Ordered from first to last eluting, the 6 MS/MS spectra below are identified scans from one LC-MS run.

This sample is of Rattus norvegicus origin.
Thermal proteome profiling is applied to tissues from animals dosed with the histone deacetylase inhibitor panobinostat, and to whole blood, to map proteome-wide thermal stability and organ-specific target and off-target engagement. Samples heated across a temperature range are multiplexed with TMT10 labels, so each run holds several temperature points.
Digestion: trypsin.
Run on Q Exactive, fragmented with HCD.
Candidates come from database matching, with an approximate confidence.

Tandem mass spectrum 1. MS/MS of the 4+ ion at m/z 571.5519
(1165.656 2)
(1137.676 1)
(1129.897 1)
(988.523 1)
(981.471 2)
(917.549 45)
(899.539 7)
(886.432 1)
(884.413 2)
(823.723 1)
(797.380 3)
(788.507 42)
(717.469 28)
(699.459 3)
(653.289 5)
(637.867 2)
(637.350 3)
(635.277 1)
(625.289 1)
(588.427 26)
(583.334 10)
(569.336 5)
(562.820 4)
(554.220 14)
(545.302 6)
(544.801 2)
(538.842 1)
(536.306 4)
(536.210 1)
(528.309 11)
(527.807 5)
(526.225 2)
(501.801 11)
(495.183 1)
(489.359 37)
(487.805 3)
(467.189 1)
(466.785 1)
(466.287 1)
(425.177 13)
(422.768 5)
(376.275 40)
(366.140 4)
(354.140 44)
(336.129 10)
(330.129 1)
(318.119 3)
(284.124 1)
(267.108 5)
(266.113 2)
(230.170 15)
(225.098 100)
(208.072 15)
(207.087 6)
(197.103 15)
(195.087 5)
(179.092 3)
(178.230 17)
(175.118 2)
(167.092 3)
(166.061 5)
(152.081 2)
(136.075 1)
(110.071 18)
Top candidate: (+229.16)-AK(+229.16)ADSAYHPSC(+57.02)TC(+57.02)K(+229.16)
Certainty: confident
Other candidates: none found
Explained intensity: 19% | Bonds covered: 10 of 13 | Precursor neutral mass: 2282.178 Da
Peak identities:
Imm-H: 110.07
Imm-Y: 136.08
intact tag: 230.17
y1: 376.28
b4²⁺: 422.77
b5²⁺: 466.29
b5²⁺ 13C: 466.79
b6²⁺: 501.80
y2: 536.31
b7²⁺: 583.33
y3: 637.35
y4: 797.38
y5: 884.41
y6: 981.47
b7: 1165.66

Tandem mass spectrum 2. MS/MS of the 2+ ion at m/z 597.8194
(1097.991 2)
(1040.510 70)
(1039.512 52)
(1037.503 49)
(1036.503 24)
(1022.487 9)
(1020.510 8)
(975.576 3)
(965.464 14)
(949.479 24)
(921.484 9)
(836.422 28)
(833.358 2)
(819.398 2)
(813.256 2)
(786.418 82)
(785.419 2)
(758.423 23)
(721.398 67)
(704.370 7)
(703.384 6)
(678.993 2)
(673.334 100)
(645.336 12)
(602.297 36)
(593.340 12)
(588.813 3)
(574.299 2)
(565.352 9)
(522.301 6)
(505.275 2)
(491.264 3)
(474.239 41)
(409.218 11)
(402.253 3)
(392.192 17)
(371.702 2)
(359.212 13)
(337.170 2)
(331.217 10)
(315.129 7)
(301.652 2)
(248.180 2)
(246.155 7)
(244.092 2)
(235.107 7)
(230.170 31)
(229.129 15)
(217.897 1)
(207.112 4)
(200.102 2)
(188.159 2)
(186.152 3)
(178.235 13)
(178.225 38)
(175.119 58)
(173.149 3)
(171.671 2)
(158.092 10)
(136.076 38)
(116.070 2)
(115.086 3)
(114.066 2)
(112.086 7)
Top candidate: (+229.16)-EDQALYAR
Certainty: confident
Other candidates: none found
Explained intensity: 68% | Bonds covered: 7 of 7 | Organism: Rattus norvegicus | Precursor neutral mass: 1193.624 Da
Peak identities:
Imm-R-NH3: 112.09
Imm-Y: 136.08
y1-NH3: 158.09
y1: 175.12
int QA: 200.10
int YA-CO: 207.11
y2-NH3: 229.13
intact tag: 230.17
int YA: 235.11
int DQ: 244.09
y2: 246.16
int DQA: 315.13
a1: 331.22
b1: 359.21
y3-NH3: 392.19
y3: 409.22
b2: 474.24
y4-NH3: 505.28
y4: 522.30
a3: 574.30
precursor-H2O²⁺: 588.81
y5: 593.34
b3: 602.30
a4: 645.34
b4: 673.33
y6-NH3: 704.37
y6: 721.40
a5: 758.42
b5: 786.42
y7-NH3: 819.40
y7: 836.42
a6: 921.48
b6: 949.48
b7: 1020.51

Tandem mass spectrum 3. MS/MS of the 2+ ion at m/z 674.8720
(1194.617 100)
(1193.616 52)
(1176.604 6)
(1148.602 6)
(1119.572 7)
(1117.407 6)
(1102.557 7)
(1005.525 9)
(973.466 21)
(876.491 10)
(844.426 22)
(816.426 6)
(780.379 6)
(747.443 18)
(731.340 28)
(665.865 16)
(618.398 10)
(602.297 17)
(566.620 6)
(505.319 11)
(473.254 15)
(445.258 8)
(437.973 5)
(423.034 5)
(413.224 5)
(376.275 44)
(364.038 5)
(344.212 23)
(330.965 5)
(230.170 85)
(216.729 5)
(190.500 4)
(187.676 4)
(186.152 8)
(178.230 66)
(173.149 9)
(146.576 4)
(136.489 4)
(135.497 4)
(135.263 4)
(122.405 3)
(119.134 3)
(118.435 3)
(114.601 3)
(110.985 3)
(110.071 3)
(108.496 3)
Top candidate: (+229.16)-NEEELEK(+229.16)
Certainty: confident
Other candidates: none found
Explained intensity: 49% | Bonds covered: 6 of 6 | Organism: Rattus norvegicus | Precursor neutral mass: 1347.729 Da
Peak identities:
intact tag: 230.17
b1: 344.21
y1: 376.28
a2: 445.26
b2: 473.25
y2: 505.32
b3: 602.30
y3: 618.40
precursor-H2O²⁺: 665.87
b4: 731.34
y4: 747.44
a5: 816.43
b5: 844.43
y5: 876.49
b6: 973.47
y6: 1005.53

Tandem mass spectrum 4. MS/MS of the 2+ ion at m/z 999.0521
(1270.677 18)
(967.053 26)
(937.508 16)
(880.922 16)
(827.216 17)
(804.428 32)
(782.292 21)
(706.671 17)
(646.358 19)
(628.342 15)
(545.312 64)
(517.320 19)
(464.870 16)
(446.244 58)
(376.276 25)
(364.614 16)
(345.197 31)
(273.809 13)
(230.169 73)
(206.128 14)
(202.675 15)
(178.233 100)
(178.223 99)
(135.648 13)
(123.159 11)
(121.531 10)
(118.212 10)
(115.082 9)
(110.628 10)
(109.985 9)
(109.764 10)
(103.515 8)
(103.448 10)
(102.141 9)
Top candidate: (+229.16)-DTVTTGLTGTM(+15.99)NLAK(+229.16)
Certainty: fairly confident
Other candidates: none found
Explained intensity: 41% | Bonds covered: 6 of 14 | Precursor neutral mass: 1996.090 Da
Peak identities:
intact tag: 230.17
b1: 345.20
y1: 376.28
b2: 446.24
a3: 517.32
b3: 545.31
b4: 646.36
b6: 804.43
precursor-CH4SO²⁺: 967.05

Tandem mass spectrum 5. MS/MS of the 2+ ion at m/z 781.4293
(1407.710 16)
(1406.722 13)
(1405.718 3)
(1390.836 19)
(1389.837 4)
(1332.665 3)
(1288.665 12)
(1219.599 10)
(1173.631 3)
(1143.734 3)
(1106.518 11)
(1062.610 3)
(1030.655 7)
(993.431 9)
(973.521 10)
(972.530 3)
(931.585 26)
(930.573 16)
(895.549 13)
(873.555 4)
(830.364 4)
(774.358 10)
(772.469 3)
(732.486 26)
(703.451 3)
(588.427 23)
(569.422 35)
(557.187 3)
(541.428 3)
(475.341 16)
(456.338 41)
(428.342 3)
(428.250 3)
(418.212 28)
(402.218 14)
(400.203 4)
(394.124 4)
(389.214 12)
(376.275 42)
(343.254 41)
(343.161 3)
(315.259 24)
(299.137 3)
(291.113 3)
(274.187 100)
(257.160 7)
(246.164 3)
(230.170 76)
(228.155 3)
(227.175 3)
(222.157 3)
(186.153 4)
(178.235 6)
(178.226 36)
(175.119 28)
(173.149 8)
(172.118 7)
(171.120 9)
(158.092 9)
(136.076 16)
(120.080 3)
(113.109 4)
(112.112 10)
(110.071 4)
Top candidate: (+229.16)-LLLYYYDDVR
Certainty: confident
Other candidates: none found
Explained intensity: 56% | Bonds covered: 8 of 9 | Organism: Rattus norvegicus | Precursor neutral mass: 1560.844 Da
Peak identities:
Imm-Y: 136.08
y1-NH3: 158.09
y1: 175.12
int LL: 227.18
intact tag: 230.17
y2-NH3: 257.16
y2: 274.19
a1: 315.26
b1: 343.25
y3: 389.21
int YDD: 394.12
a2: 428.34
b2: 456.34
a3: 541.43
int YYDD: 557.19
b3: 569.42
b4: 732.49
y6: 830.36
b5: 895.55
y7: 993.43
y8: 1106.52
b7: 1173.63
y9: 1219.60
b8: 1288.67

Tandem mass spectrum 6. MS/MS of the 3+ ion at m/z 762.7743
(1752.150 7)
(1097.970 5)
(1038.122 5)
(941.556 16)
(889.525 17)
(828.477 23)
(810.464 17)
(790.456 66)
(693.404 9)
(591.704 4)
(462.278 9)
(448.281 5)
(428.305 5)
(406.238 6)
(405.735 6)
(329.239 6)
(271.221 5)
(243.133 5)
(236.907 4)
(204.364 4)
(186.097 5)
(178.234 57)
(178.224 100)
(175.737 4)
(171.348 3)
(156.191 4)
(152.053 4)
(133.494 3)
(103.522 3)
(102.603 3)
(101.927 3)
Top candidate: (+229.16)-VVNQGTLLEDVVPPINPPR
Certainty: fairly confident
Other candidates: none found
Explained intensity: 38% | Bonds covered: 7 of 18 | Organism: Rattus norvegicus | Precursor neutral mass: 2285.301 Da
Peak identities:
b1: 329.24
b2: 428.31
y6: 693.40
y7: 790.46
b6-H2O: 810.46
b6: 828.48
y8: 889.53
b7: 941.56